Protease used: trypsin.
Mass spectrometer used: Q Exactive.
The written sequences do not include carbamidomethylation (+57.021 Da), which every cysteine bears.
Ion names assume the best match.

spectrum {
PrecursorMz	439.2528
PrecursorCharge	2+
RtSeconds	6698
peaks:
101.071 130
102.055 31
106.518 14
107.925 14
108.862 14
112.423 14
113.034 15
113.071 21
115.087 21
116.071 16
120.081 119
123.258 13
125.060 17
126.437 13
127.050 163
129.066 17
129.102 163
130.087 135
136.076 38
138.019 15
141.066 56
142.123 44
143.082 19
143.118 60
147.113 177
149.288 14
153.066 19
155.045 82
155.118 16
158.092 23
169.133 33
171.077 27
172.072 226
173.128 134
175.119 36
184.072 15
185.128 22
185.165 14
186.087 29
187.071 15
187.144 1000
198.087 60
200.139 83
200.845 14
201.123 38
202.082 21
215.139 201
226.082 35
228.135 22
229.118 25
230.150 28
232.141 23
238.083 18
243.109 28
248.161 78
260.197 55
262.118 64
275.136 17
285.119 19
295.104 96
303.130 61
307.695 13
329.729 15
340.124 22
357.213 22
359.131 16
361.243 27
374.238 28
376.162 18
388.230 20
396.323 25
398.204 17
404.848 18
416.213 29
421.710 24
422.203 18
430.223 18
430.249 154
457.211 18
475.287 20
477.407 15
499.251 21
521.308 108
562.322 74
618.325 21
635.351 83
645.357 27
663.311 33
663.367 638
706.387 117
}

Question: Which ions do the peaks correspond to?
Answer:
| m/z | ion |
|---|---|
| 147.113 | y1 |
| 248.161 | y2 |
| 361.243 | y3 |
| 475.287 | y4 |
| 562.322 | y5 |
| 663.367 | y6 |
| 215.139 | b2 |
| 129.102 | y1-H2O |
| 130.087 | y1-NH3 |
| 230.150 | y2-H2O |
| 645.357 | y6-H2O |
| 499.251 | b5-H2O |
| 187.144 | a2 |
| 430.249 | parent-H2O++ |
| 184.072 | int. SN-H2O |
| 200.139 | int. NL-CO |
| 202.082 | int. SN |
| 228.135 | int. NL |
| 285.119 | int. TSN-H2O |
| 303.130 | int. TSN |
| 416.213 | int. LTSN |

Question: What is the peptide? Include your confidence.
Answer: TLTSNLTK
Match probability: 99%
Other contenders: -

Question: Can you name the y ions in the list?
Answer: y1, y2, y3, y4, y5 and y6.

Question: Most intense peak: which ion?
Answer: m/z 187.144, ion a2, the first 2 residues (TL), charge 1+, minus CO.

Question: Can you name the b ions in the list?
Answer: b2.

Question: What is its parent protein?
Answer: Bm2195, isoform a (Bm2196, A0A1P6BTH6), residues 133 to 140.